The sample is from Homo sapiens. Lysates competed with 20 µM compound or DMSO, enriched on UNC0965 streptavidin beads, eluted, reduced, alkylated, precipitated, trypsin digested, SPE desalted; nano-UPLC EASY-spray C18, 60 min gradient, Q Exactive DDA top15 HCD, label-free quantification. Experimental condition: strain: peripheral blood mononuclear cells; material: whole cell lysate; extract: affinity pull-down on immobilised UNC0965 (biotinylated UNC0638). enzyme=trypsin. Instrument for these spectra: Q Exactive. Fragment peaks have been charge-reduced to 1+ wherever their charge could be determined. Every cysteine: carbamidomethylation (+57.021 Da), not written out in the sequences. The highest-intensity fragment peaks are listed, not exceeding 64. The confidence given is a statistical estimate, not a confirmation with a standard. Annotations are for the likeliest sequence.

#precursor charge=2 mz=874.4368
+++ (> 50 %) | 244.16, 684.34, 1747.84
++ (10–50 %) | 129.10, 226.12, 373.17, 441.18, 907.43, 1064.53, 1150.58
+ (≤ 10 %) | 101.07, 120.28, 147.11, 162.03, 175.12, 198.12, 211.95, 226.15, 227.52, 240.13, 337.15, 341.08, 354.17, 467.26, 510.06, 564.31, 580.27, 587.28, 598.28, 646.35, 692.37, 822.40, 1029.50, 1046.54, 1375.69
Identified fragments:
147.11,y1
244.16,y2
587.28,y5
684.34,y6
1150.58,y10
1375.69,y12
373.17,b3
598.28,b5
1064.53,b9
129.10,y1-H2O
226.15,y2-H2O
240.13,b2-H2O
580.27,b5-H2O
1046.54,b9-H2O
198.12,int(PQ-CO)
226.12,int(PQ)
354.17,int(QPQ)
441.18,int(PPMD)
467.26,int(PQQL)
564.31,int(PQQLP)
692.37,int(PQPQQL)
101.07,Imm-Q
Top candidate: EKDPQPQQLPPMDPK
Assignment confidence: fairly confident
Formula: C76H122N20O25S
Calculated monoisotopic mass: 1746.8611 Da
Explained intensity: 71%
Cleavages seen: 6 of 14
Protein match: PML-RARA-regulated adapter molecule 1 (PRAM1, Q96QH2)
Species: Homo sapiens
Neutral mass: 1746.859 Da